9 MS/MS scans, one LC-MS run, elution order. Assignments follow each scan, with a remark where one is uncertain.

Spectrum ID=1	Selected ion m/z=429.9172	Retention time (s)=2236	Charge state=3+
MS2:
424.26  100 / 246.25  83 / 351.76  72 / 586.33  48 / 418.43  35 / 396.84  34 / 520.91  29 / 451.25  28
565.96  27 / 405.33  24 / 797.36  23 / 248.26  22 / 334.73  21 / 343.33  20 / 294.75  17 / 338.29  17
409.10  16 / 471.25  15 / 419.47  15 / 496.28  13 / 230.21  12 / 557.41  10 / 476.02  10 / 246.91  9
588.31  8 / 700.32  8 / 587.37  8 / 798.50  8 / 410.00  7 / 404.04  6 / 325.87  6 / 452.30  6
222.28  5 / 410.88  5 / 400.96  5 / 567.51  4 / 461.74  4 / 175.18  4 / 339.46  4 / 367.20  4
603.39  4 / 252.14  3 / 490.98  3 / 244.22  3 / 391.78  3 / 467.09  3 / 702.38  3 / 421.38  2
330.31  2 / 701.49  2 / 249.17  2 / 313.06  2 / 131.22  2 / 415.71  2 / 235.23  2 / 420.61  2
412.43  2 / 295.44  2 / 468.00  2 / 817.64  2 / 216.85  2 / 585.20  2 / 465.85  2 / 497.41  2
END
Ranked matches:
- K(+229.16)LDNHLYR [95%]
Precursor error: -0.0 ppm; Taxon: Paratrimastix pyriformis
Peak assignments:
424.26 parent-H2O+++
351.76 y5++
586.33 b3+
451.25 y3+
294.75 y4++
338.29 y2+
409.10 y6++
471.25 b2+
557.41 b7++
476.02 b6++
588.31 y4+
700.32 b4+
587.37 b3+ 13C
452.30 y3+ 13C
175.18 y1+
702.38 y5+
330.31 a1+
701.49 b4+ 13C

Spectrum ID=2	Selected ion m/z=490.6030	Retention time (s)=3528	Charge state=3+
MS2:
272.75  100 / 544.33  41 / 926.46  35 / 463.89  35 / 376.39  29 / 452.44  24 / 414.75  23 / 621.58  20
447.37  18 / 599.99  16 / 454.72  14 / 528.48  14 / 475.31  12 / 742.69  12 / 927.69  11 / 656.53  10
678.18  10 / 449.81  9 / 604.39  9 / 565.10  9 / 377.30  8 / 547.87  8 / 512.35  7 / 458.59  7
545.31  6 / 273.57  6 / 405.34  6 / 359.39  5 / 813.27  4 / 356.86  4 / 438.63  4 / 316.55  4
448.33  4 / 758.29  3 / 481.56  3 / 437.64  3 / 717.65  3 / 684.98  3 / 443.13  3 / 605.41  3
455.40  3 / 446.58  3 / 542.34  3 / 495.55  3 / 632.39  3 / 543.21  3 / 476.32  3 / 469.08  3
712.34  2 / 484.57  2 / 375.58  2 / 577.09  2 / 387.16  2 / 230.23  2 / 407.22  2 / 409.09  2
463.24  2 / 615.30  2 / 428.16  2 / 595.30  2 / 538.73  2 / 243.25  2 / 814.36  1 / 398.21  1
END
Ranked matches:
- TGLDAHYPAPAK(+229.16) [99%]
Precursor error: -0.4 ppm; Taxon: Paratrimastix pyriformis
Peak assignments:
272.75 y3++
544.33 y3+
926.46 b9+
463.89 b9++
376.39 y1+
447.37 y2+
599.99 y9++
454.72 b9-H2O++
656.53 y10++
377.30 y1+ 13C
547.87 b11++
512.35 b10++
545.31 y3+ 13C
448.33 y2+ 13C
758.29 b7+
684.98 y11++
542.34 y8++
595.30 b6+

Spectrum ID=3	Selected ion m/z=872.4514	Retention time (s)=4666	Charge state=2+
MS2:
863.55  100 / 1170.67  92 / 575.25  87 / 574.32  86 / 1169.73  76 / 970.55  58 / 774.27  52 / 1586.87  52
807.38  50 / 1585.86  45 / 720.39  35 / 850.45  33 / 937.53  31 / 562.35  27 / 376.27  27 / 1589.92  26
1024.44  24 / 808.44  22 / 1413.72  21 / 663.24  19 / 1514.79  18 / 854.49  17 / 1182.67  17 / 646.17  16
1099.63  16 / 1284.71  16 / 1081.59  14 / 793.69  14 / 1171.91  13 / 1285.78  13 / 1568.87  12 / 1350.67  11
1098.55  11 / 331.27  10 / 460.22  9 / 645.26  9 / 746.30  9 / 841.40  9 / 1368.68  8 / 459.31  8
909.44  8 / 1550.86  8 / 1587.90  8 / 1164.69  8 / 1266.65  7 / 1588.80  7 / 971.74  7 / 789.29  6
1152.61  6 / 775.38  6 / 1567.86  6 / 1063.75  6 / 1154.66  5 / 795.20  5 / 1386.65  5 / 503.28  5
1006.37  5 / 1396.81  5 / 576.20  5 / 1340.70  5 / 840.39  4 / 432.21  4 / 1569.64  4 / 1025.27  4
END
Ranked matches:
- (+229.16)-TQ(+0.98)DAQYSGTWK(+229.16) [55%]
- (+229.16)-TQDAQ(+0.98)YSGTWK(+229.16) [40%]
The peaks do not settle the modification site.
Taxon: Paratrimastix pyriformis
Peak assignments, assuming the first:
863.55 parent-H2O++
575.25 b3+
1169.73 y8+
970.55 y6+
774.27 b5+
807.38 y5+
720.39 y4+
937.53 b6+
562.35 y2+
376.27 y1+
1024.44 b7+
808.44 y5+ 13C
1413.72 y10+
663.24 y3+
1182.67 b9+
646.17 b4+
1284.71 y9+
1081.59 b8+ or y7-NH3+
1285.78 y9+ 13C
1350.67 b10-H2O+
1098.55 y7+
331.27 b1+
460.22 b2+
645.26 y3-H2O+
746.30 a5+
1368.68 b10+
909.44 a6+
1164.69 b9-H2O+
1266.65 y9-H2O+
971.74 y6+ 13C
789.29 y5-H2O+
1152.61 y8-NH3+
775.38 b5+ 13C
1154.66 a9+
1006.37 b7-H2O+
1396.81 y10-NH3+
576.20 b3+ 13C
1340.70 a10+
432.21 a2+
1025.27 b7+ 13C

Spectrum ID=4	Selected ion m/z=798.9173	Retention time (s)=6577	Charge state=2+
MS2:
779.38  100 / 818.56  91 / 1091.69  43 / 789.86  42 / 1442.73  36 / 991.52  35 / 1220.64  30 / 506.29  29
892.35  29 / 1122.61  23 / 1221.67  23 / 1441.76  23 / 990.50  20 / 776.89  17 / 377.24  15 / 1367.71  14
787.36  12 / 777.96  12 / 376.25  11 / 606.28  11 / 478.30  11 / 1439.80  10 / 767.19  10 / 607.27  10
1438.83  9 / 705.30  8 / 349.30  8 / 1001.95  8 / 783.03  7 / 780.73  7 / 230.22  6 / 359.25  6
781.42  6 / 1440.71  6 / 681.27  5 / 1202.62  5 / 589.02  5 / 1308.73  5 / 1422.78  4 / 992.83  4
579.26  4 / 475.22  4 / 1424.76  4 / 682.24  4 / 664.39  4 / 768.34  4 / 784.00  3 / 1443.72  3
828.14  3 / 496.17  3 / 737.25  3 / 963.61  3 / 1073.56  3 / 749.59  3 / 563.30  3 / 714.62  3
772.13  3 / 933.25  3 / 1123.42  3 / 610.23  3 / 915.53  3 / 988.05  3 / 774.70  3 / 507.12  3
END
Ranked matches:
- (+229.16)-FETGN(+0.98)LVMVSGGR [99%]
Precursor error: +1.3 ppm; Taxon: Paratrimastix pyriformis
Peak assignments:
779.38 b5+
818.56 y8+
1091.69 y11+
789.86 parent-H2O++
991.52 b7+
1220.64 y12+
506.29 b2+
892.35 b6+
1122.61 b8+
1221.67 b9+
990.50 y10+
377.24 b1+
376.25 y4+
606.28 y6+
478.30 a2+
705.30 y7+
349.30 a1+
359.25 y4-NH3+
1202.62 y12-H2O+
1308.73 b10+
1422.78 b12+
579.26 a3+
475.22 y5+
664.39 b4+
963.61 a7+
1073.56 y11-H2O+
1123.42 b8+ 13C
915.53 y9-H2O+
507.12 b2+ 13C

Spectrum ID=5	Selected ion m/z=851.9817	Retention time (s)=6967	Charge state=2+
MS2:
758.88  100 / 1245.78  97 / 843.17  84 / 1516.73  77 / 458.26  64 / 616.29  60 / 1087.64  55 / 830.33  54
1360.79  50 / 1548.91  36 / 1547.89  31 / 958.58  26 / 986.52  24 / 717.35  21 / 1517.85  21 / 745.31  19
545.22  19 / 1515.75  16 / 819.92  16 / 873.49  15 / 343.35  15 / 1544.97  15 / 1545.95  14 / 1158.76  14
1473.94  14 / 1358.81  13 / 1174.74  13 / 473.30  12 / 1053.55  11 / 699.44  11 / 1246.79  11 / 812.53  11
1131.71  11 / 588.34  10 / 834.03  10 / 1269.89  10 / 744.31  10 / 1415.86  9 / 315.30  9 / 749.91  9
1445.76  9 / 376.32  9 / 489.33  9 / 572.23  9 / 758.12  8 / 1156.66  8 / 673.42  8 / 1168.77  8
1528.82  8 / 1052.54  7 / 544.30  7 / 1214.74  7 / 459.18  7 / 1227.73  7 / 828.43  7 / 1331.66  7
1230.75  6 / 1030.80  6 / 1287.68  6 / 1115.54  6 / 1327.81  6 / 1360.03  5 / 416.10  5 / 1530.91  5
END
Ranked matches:
- (+229.16)-IDSATLQQ(+0.98)SIAGIR [95%]
Precursor error: +1.4 ppm; Taxon: Paratrimastix pyriformis
Peak assignments:
1245.78 y12+
843.17 parent-H2O++
458.26 b2+
616.29 y6+ or b4+
1087.64 y10+
830.33 b6+
1360.79 y13+
958.58 b7+
986.52 y9+
717.35 b5+
745.31 y7+
545.22 b3+
873.49 y8+
343.35 b1+
1158.76 y11+
1358.81 b11+
1174.74 b9+
699.44 b5-H2O+
1246.79 y12+ 13C
812.53 b6-H2O+
588.34 a4+
1415.86 b12+
315.30 a1+
1156.66 b9-H2O+
1528.82 b13+
544.30 y10++
459.18 b2+ 13C
1227.73 y12-H2O+
1287.68 b10+
416.10 y4+

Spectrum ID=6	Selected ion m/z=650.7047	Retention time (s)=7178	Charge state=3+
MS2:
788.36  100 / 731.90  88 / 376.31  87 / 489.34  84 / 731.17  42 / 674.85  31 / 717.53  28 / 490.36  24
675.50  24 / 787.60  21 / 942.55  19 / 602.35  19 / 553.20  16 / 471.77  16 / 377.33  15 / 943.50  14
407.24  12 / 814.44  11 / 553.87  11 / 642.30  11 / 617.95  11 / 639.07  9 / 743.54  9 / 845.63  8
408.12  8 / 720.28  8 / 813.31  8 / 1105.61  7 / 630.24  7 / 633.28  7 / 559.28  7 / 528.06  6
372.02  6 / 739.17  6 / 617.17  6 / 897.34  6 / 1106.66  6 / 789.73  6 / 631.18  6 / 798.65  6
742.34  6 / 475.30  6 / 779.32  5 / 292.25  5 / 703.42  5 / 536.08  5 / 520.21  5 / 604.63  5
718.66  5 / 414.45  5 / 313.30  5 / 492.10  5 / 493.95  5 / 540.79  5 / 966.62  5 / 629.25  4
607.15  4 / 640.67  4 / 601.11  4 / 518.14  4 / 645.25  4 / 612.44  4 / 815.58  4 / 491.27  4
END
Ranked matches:
- (+229.16)-EAQ(+0.98)ALAQYQDILK(+229.16) [75%]
- (+229.16)-EAQALAQ(+0.98)YQDILK(+229.16) [20%]
The peaks do not settle the modification site.
Taxon: Paratrimastix pyriformis
Peak assignments, assuming the first:
788.36 b12++
376.31 y1+
489.34 y2+
731.17 b11++
674.85 b10++
717.53 y4+
490.36 y2+ 13C
942.55 b7+
602.35 y3+
553.20 b8++
471.77 b7++
377.33 y1+ 13C
943.50 b7+ 13C
814.44 b6+
743.54 b5+
845.63 y5+
1105.61 b8+
630.24 b4+
559.28 b3+
1106.66 b8+ 13C
604.63 y8++
718.66 y4+ 13C
612.44 b4-H2O+
815.58 b6+ 13C

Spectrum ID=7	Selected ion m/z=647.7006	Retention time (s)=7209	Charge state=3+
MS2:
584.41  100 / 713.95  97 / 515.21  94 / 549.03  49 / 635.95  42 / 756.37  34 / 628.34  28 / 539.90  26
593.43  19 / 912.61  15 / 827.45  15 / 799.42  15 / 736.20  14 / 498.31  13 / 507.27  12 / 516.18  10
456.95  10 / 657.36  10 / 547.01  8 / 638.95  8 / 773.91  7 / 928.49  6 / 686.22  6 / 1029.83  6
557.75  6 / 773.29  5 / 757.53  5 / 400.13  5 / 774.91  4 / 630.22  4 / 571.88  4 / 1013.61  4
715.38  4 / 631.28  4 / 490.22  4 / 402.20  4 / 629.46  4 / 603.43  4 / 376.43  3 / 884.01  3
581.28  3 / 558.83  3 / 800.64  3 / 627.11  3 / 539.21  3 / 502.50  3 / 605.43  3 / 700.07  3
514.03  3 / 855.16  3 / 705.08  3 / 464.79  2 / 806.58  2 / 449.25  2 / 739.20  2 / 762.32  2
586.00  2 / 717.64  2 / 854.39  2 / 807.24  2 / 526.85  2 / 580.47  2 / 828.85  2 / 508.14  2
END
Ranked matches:
- (+229.16)-EVDIIITTAQIPNQ(+0.98)R [75%]
- (+229.16)-EVDIIITTAQIPN(+0.98)QR [20%]
The peaks do not settle the modification site.
Taxon: Paratrimastix pyriformis
Peak assignments, assuming the first:
584.41 b9-H2O++
713.95 b11++
515.21 y4+
549.03 b8-H2O++
756.37 y6+
628.34 y5+
593.43 b9++
912.61 b6+
827.45 y7+
799.42 b5+
498.31 b7-H2O++ or y4-NH3+
507.27 b7++
516.18 y4+ 13C
456.95 b6++
657.36 b10++
928.49 y8+
757.53 y6+ 13C
571.88 y10++
1013.61 b7+
629.46 y5+ 13C
884.01 b14++
464.79 y8++

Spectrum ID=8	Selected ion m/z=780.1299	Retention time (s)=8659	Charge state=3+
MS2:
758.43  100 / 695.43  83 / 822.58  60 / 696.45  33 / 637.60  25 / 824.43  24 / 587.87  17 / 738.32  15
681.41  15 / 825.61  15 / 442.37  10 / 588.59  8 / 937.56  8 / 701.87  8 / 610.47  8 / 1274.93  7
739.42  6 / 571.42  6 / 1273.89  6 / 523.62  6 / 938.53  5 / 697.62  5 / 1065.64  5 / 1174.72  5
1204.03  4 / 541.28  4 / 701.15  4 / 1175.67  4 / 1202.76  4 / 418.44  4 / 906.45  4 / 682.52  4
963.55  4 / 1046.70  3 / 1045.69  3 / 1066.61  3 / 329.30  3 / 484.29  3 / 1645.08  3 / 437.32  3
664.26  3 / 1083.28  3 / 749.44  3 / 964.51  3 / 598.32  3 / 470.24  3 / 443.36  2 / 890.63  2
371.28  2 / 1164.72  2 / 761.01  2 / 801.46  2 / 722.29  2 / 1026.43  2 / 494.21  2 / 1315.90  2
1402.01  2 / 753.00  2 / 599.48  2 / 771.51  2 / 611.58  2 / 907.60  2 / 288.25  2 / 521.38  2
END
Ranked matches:
- (+229.16)-VLPAAGPPLEVQLEPGGPVLR [99%]
Precursor error: +2.4 ppm
Peak assignments:
758.43 b13++
695.43 y7+
822.58 b14++
696.45 y7+ 13C
637.60 b11++
824.43 y8+
587.87 b10++
738.32 b6+
681.41 b5+
825.61 y8+ 13C
442.37 b2+
937.56 y9+
610.47 b4+
739.42 b6+ 13C
1273.89 b11+
938.53 y9+ 13C
1065.64 y10+
1174.72 b10+
541.28 y5+
1175.67 b10+ 13C
682.52 b5+ 13C
1045.69 b9+
1066.61 y10+ 13C
329.30 b1+
484.29 y4+
598.32 y6+
443.36 b2+ 13C
890.63 b16-H2O++
1164.72 y11+
611.58 b4+ 13C
288.25 y2+

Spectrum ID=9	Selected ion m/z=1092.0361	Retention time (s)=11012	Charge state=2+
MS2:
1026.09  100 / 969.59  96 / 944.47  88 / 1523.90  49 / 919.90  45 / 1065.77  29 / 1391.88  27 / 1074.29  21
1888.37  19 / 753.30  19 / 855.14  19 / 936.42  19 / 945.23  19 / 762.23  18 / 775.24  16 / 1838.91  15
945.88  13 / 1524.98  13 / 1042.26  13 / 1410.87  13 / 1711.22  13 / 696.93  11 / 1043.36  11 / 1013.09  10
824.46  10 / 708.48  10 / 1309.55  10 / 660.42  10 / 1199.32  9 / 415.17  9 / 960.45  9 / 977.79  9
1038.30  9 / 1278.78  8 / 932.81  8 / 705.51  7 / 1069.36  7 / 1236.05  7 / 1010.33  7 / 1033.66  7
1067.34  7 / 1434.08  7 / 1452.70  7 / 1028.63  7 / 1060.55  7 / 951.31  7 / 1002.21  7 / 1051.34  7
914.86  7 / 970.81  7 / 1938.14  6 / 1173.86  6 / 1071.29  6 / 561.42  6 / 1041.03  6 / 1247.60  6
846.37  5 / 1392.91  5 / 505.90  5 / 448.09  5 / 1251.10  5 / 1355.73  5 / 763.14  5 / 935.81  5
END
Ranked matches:
- (+229.16)-MSLFDIEDETIDAEVLN [90%]
Precursor error: +1.0 ppm; Taxon: Paratrimastix pyriformis
Peak assignments:
1523.90 b11+
1065.77 b7+
936.42 b6+
1838.91 b14+
1524.98 b11+ 13C
1410.87 b10+
708.48 b4+
1309.55 b9+
660.42 y6+
1938.14 b15+
561.42 b3+
1247.60 y11+

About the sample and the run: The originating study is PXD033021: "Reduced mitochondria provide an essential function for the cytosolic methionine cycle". This sample is of Paratrimastix pyriformis origin. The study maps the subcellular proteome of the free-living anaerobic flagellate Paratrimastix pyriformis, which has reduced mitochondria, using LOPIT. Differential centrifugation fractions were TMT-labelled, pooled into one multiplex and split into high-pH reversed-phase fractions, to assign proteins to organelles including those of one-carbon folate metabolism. Experimental condition: material: cells; tmt channels: differential centrifugation subcellular fractions (LOPIT). Proteolytic enzyme: trypsin. Instrument: Orbitrap Fusion, CID. The fragment scans are low resolution (about ±0.5 m/z).